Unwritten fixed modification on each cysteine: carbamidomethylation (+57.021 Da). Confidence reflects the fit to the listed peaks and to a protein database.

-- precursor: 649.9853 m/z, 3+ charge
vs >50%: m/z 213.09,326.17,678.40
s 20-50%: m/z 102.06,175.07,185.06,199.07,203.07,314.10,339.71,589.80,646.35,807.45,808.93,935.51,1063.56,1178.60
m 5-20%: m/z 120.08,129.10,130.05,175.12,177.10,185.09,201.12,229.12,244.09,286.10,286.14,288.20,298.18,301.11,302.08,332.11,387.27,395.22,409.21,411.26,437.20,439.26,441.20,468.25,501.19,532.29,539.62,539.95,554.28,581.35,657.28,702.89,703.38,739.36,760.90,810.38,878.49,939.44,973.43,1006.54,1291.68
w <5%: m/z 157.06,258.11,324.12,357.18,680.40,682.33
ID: DSEPDIIDGAGAEPGHVIR
Conf.: 99%
Close rivals: none
Mods: none
Chemical formula: C82H130N24O31
Error: +0.4 ppm
Share of listed intensity explained: 82%
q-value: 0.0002
Neutral mass: 1946.934 Da
Explained peaks: 678.40 (y6), 213.09 (int PD), 326.17 (int PDI), 314.10 (b3-H2O), 102.06 (Imm-E), 935.51 (y9), 339.71 (y6^2), 185.06 (b2-H2O), 808.93 (y16^2), 1178.60 (y12), 589.80 (y12^2), 203.07 (b2), 646.35 (y13^2), 175.07 (a2), 807.45 (y7), 1063.56 (y11), 539.95 (y16^3+i), 554.28 (int PDIID), 539.62 (y16^3), 532.29 (y11^2), 439.26 (int PDII), 229.12 (int DI), 175.12 (y1), 201.12 (int DI-CO), 878.49 (y8), 332.11 (b3), 702.89 (y14^2), 468.25 (y9^2), 1291.68 (y13), 387.27 (y3), 581.35 (y5), 395.22 (y7-H2O^2), 1006.54 (y10), 185.09 (int PD-CO), 286.14 (int IDG), 288.20 (y2), 301.11 (int DGAG), 657.28 (b6), 244.09 (int DGA), 357.18 (int IDGA), 258.11 (int GAE)

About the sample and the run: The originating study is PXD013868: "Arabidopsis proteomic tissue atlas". Species of origin: Arabidopsis thaliana. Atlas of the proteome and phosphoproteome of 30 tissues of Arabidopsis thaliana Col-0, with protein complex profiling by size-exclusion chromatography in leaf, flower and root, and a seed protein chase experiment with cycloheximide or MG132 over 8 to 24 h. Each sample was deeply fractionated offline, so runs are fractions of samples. Experimental condition: strain: Columbia-0; genotype: wild type. For digestion, trypsin was used. Instrument used: Q Exactive HF. Fragmentation used: HCD.